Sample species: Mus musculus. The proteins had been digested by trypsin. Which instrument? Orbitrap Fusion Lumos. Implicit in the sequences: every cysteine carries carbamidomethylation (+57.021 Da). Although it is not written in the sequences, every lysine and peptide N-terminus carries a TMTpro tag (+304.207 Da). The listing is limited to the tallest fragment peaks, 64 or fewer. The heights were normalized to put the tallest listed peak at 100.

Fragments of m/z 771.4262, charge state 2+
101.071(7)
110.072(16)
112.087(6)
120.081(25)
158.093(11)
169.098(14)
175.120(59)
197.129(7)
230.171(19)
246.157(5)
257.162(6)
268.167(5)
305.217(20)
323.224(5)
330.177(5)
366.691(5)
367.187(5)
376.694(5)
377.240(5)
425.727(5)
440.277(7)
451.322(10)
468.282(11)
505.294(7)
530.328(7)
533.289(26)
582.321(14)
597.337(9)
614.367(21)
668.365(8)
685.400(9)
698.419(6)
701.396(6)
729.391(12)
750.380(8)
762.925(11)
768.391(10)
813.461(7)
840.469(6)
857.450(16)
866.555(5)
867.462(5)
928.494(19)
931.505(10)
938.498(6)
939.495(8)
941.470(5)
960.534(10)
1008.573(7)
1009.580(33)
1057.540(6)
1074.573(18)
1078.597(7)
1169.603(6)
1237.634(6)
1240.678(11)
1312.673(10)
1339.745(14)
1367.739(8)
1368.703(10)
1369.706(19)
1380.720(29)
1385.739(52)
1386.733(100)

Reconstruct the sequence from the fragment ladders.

With m/z 771.4262 and charge 2+, the precursor has a neutral mass of 1540.838 Da.

y fragments, read from the C-terminus, starting with one water and one proton (19.018):
y1 175.120: +156.102 = R
y2 246.157: +71.037 = A
y 614.367: +368.210 = a stretch that the mass alone does not identify
y 685.400: +71.033 = A
y 813.461: +128.061 = Q
y 960.534: +147.073 = F
y 1074.573: +114.039 = N
Delta (MH+ - last y): 467.27 = Y with the terminal +304.21

b ladder as read from the N-terminus, with a proton (1.007) as the base:
b1 468.282: +467.275 = Y with the terminal +304.21
b2 582.321: +114.039 = N
b3 729.391: +147.070 = F
b4 857.450: +128.059 = Q
b5 928.494: +71.044 = A
b 1367.739: +439.245 = a stretch that the mass alone does not identify
Whole peptide (MH+, less water) minus the last b ion: 156.10 = R

Together the steps give YNFQA<gap 368.210>AR, with each open stretch written as its mass.

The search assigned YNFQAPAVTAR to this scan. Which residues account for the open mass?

Gap 368.210 -> PAVT (368.206)
Its calculated mass is 1540.832 Da, and the precursor gives 1540.838.

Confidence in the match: 0.99
What each peak is:
ion	m/z
y1	175.12
immonium F	120.08
y6	614.37
intact tag	305.22
b5	928.49
y10	1074.57
b4	857.45
b2	582.32
a10	1339.75
b3	729.39
y1-NH3	158.09
b1	468.28
precursor-NH3²⁺	762.93
y9	960.53
y7	685.40
y6-NH3	597.34
b10	1367.74
y7-NH3	668.37
immonium Q	101.07
y8	813.46
a1	440.28
y10-NH3	1057.54
a3	701.40
immonium R-NH3	112.09
y2	246.16
y3-NH3	330.18
internal PAV	268.17